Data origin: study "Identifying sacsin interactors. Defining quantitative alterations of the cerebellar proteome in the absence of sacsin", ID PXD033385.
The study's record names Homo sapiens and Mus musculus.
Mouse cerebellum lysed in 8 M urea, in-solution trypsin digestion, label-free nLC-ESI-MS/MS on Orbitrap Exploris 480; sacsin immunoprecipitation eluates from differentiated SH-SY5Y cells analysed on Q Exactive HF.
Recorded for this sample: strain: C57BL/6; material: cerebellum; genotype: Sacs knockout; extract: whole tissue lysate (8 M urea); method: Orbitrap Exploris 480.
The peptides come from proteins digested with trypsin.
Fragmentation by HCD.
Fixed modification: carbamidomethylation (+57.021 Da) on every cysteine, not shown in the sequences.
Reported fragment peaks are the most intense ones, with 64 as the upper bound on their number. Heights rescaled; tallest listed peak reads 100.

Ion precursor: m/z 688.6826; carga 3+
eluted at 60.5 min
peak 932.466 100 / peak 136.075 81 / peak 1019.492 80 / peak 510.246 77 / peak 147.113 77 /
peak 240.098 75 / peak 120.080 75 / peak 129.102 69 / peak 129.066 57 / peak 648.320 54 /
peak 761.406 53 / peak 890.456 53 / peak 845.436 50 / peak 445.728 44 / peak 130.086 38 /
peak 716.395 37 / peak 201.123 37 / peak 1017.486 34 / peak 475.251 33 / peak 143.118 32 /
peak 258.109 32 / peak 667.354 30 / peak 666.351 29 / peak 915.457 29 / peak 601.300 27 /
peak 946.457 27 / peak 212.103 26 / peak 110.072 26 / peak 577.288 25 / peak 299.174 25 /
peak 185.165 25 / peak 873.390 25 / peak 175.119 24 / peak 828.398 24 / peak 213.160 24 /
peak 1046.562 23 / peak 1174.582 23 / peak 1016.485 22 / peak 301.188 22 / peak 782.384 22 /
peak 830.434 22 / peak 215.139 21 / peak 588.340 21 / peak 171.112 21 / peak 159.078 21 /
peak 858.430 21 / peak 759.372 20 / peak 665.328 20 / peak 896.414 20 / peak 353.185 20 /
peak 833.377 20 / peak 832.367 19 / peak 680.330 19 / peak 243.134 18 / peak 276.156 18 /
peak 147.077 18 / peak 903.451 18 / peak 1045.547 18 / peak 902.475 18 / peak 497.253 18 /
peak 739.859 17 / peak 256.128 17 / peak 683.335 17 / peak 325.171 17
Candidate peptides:
- [-17.0265]-QRHATALEELSEQLEQAK: 0.99
Modifications: cyclisation to pyroglutamate on the N-terminus; Molecular formula: C87H142N26O32; Theoretical neutral mass: 2063.0283 Da; Mass error: -1.2 ppm; Explained intensity: 55%; Bonds covered: 12 of 17; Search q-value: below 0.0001
Identified fragments:
y1+: 147.113
y4+: 475.251
y5+: 588.340
y6+: 716.395
y7+: 845.436
y8+: 932.466
y9+: 1045.547
y10+: 1174.582
y15++: 830.434
b5+: 577.288
b6+: 648.320
b7+: 761.406
b8+: 890.456
b8++: 445.728
b9+: 1019.492
b9++: 510.246
y1-H2O+: 129.102
y1-NH3+: 130.086
y2-NH3+: 201.123
y7-NH3+: 828.398
y8-NH3+: 915.457
b11-H2O++: 601.300
internal-LE-CO: 215.139
internal-EQ-H2O: 240.098
internal-LE: 243.134
internal-EQ: 258.109
Imm-H: 110.072